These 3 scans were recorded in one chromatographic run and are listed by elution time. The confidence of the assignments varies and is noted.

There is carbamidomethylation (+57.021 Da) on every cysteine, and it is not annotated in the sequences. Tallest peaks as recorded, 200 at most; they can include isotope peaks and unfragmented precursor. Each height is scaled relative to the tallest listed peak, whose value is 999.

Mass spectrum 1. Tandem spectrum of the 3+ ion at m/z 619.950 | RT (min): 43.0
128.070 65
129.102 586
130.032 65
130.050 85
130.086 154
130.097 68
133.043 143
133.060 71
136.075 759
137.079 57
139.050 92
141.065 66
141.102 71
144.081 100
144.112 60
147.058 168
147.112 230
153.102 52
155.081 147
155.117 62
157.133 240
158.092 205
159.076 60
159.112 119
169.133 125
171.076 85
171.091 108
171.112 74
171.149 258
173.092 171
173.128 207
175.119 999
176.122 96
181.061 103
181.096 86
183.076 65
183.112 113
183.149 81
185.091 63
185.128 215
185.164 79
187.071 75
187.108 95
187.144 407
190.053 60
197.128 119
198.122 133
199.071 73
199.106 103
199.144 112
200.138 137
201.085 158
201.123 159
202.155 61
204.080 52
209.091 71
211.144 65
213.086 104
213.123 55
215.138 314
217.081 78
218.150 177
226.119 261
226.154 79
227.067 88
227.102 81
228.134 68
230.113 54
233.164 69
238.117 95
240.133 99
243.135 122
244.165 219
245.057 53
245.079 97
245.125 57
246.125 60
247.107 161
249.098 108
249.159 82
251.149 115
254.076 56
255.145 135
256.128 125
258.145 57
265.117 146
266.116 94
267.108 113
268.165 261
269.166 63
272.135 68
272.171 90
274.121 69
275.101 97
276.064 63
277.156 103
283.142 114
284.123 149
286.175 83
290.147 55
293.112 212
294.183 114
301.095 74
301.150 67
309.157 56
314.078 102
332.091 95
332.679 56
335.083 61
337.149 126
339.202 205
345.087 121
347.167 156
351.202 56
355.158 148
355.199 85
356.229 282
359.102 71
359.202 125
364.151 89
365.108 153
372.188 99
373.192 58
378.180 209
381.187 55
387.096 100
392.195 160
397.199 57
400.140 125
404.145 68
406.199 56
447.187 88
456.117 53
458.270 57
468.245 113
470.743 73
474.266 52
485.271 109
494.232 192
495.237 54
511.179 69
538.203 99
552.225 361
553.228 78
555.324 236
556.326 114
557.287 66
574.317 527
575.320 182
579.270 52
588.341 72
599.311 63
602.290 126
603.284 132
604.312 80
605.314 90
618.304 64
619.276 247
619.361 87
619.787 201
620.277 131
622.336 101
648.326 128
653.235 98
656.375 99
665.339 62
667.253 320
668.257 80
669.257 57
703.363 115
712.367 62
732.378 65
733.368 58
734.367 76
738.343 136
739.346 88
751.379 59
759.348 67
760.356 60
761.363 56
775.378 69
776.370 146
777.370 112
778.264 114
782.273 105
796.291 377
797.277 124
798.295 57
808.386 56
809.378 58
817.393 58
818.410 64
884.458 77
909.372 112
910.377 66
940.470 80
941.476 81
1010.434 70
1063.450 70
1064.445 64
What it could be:
1) LAK[+43.0058]EYEATLEECCAK (strong, 85%)
2) [+43.0058]-LAKEYEATLEECCAK (very weak, 5%)
Matched intensity: 24%; Source protein: Albumin (ALB, P02769); Position in protein: 372-386
Matched peaks for the leading candidate: y1-H2O 129.102, y1-NH3 130.086, Imm-C(cam) 133.043, Imm-Y 136.075, Imm-Y 13C 137.079, y1 147.112, a2 157.133, b2 185.128, y2-H2O 200.138, y2-NH3 201.123, y2 218.150, b4^2 243.135, internal-ATL-H2O 268.165, internal-ATL-H2O 13C 269.166, internal-ATL 286.175, b3-NH3 339.202, b3 356.229, internal-YEA 364.151, internal-AK[+43.0058]E 372.188, y3 378.180, b4-NH3 468.245, b4 485.271, y4 538.203, b5 648.326, y5 667.253, y5 13C 668.257, y5 13C2 669.257, y6 796.291, y7 909.372, y7 13C 910.377, y8 1010.434, y9-H2O 1063.450, y9-H2O 13C 1064.445

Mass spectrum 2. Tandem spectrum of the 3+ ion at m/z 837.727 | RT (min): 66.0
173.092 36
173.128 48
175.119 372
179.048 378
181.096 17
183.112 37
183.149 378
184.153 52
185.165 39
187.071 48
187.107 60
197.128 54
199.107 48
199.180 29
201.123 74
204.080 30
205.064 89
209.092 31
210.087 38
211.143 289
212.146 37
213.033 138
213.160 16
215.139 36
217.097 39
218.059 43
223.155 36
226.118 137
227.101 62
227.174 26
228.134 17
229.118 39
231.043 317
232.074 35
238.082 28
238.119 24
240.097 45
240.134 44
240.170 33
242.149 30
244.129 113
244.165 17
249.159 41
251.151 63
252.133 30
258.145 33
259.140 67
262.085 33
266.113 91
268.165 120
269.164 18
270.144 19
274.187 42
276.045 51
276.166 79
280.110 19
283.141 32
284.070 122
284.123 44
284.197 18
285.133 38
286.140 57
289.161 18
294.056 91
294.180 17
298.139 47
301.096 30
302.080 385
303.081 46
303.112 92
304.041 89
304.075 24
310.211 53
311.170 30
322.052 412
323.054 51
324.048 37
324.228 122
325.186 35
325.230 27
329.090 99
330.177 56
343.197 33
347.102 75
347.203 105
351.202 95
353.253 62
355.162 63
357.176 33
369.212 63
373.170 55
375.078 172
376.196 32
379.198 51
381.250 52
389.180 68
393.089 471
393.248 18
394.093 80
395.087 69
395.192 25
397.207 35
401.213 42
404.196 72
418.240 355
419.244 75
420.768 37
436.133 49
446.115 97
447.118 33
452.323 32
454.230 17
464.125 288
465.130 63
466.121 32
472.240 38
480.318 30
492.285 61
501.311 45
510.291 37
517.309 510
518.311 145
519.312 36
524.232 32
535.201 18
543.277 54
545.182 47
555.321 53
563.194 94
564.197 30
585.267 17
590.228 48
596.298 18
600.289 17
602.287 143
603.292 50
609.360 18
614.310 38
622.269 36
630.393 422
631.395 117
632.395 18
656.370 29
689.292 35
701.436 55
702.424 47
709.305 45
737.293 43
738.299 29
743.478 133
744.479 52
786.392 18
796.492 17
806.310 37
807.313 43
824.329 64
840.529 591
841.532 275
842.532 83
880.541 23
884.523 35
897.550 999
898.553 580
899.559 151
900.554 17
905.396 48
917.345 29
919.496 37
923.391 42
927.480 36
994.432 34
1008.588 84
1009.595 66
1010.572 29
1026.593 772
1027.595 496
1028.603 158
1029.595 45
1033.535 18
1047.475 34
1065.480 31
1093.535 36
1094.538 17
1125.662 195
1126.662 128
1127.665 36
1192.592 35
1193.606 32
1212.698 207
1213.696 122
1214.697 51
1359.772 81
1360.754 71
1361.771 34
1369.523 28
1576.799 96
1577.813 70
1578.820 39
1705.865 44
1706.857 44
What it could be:
1) CCAAVDKEGCFSVEGPLLVAATR selected as M+1 (strong, 90%)
Matched intensity: 59%; Source protein: Albumin (ALB, A0A6I9IHM8); Position in protein: 581-603
Matched peaks: internal-AT 173.092, y1 175.119, internal-PL-CO 183.149, internal-PL-CO 13C 184.153, internal-LV-CO 185.165, internal-EG 187.071, internal-SV 187.107, internal-LL-CO 199.180, internal-VE-CO 201.123, internal-CA-CO 204.080, internal-PL 211.143, internal-PL 13C 212.146, internal-LV 213.160, internal-GC 218.059, internal-LL 227.174, internal-VE 229.118, internal-CA 232.074, internal-KE-H2O 240.134, internal-AAV 242.149, internal-DK 244.129, internal-KE 258.145, y2-NH3 259.140, internal-EGP-H2O 266.113, internal-GPL 268.165, y2 276.166, internal-EGP 284.123, internal-LVA 284.197, internal-AVD 286.140, internal-CAA 303.112, internal-PLL 324.228, internal-PLL 13C 325.230, internal-EGC-H2O 329.090, y3-NH3 330.177, internal-VDK 343.197, internal-EGC 347.102, y3 347.203, internal-DKE-H2O 355.162, internal-AAVD 357.176, internal-DKE 373.170, internal-GPLL 381.250, internal-EGPL 397.207, y4-NH3 401.213, y4 418.240, y4 13C 419.244, y8^2 420.768, internal-VDKE 472.240, y5 517.309, y5 13C 518.311, y5 13C2 519.312, y6 630.393, y6 13C 631.395, y6 13C2 632.395, y7 743.478, y7 13C 744.479, y8 840.529, y8 13C 841.532, y8 13C2 842.532, y9 897.550, y9 13C 898.553, y9 13C2 899.559, b8-NH3 917.345, y10-H2O 1008.588, y10-H2O 13C 1009.595, y10 1026.593, y10 13C 1027.595, y10 13C2 1028.603, y11 1125.662, y11 13C 1126.662, y11 13C2 1127.665, y12 1212.698, y12 13C 1213.696, y12 13C2 1214.697, y13 1359.772, y15 1576.799, y15 13C 1577.813, y15 13C2 1578.820, y16 1705.865, y16 13C 1706.857

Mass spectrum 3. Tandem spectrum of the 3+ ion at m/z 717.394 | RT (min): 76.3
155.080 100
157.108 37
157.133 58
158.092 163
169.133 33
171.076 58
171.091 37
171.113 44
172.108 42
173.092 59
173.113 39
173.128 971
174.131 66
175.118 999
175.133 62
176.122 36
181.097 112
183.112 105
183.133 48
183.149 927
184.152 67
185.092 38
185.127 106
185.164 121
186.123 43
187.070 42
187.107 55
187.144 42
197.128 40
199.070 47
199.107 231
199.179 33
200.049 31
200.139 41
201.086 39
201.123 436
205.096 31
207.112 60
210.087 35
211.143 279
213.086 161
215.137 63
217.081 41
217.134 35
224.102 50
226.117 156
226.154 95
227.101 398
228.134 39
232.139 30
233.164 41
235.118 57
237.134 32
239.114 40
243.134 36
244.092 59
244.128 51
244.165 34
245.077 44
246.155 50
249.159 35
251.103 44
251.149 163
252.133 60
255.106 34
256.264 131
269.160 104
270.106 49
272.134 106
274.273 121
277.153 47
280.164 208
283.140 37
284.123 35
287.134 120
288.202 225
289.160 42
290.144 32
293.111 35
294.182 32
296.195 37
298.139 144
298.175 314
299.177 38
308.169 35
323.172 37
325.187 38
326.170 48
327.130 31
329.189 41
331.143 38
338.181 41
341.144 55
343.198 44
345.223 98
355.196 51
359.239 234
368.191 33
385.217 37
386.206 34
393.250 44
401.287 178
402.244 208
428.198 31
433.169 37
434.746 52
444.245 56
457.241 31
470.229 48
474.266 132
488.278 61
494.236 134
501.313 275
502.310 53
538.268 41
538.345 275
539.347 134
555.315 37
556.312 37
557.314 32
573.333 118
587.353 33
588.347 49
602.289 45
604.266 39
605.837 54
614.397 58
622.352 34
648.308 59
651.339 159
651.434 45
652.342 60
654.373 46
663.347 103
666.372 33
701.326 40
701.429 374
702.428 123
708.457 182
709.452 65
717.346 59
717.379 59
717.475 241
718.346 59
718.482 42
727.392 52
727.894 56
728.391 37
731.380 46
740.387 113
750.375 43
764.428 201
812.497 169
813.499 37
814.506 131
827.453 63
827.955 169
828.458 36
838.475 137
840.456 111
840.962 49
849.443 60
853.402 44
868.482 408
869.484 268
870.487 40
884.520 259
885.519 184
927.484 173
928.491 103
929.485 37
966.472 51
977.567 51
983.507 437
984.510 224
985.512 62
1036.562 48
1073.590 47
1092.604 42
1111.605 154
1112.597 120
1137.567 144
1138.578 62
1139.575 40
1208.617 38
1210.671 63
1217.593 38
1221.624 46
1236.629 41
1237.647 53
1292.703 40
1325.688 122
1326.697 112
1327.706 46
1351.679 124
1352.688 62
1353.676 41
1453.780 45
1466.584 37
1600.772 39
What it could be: no reliable match

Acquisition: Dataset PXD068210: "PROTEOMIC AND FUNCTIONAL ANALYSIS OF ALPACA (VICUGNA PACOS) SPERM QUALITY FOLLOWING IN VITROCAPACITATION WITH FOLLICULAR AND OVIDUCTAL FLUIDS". The biological source of the sample is Vicugna pacos. The study asks how follicular fluid and oviductal fluid from the peri-ovulatory female tract shape alpaca sperm capacitation. Pooled sperm were incubated in Fert-TALP alone or with 20% follicular or oviductal fluid, and sperm function and proteomes were compared. The fluids themselves were also profiled. The runs here are duplicate injections of pooled follicular fluid. The sample: material: follicular fluid; time: preovulatory (7-9 mm follicles). The enzyme used for digestion was trypsin. Which instrument and fragmentation? Q Exactive and HCD.